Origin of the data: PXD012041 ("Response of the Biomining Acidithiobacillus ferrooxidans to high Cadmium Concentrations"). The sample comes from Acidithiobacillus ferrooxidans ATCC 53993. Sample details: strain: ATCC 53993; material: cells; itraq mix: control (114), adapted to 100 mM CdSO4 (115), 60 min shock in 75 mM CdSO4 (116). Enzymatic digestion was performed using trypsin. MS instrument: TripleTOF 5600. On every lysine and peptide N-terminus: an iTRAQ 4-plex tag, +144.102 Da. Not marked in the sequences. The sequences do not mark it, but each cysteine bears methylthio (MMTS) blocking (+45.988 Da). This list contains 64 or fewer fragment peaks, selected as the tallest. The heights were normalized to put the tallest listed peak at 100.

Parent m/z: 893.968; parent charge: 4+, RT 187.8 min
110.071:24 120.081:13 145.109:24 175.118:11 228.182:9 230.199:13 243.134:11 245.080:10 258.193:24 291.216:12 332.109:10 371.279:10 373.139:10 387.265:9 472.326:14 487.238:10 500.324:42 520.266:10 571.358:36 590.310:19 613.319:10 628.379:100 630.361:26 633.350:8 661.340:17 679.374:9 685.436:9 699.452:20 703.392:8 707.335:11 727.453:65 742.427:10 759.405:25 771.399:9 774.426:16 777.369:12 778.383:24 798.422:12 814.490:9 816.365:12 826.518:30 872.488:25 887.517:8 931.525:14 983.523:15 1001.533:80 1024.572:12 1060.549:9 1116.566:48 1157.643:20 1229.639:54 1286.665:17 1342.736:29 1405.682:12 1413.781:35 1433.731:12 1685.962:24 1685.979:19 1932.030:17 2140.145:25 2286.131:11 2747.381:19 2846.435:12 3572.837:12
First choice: LLEAGVVSEDEFHAMDKAILDEIENEIVR (prob. 99%)
Formula: C151[13C]6H254N38[15N]2O52S; Calculated mass: 3571.8323 Da; Explained intensity: 77%; Bonds covered: 22 of 28; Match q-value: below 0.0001; Observed mass: 3571.843 Da
What each peak is:
110.071 imm. H
120.081 imm. F
145.109 tag ion
175.118 y1
230.199 a1
243.134 LE internal
245.080 ED internal
258.193 b1
332.109 SED internal
371.279 b2
373.139 ENE internal
387.265 y3
472.326 a3
500.324 b3
571.358 b4
590.310 AMDK internal
628.379 b5
630.361 y5
699.452 a6
727.453 b6
759.405 y6
826.518 b7
872.488 y7
983.523 y8-H2O
1001.533 y8
1024.572 b9-H2O
1116.566 y9
1157.643 b10
1229.639 y10
1286.665 b11
1342.736 y11
1413.781 y12
1433.731 b12
1685.962 y13
1932.030 y15
2140.145 y17
2747.381 y22
2846.435 y23
3572.837 parent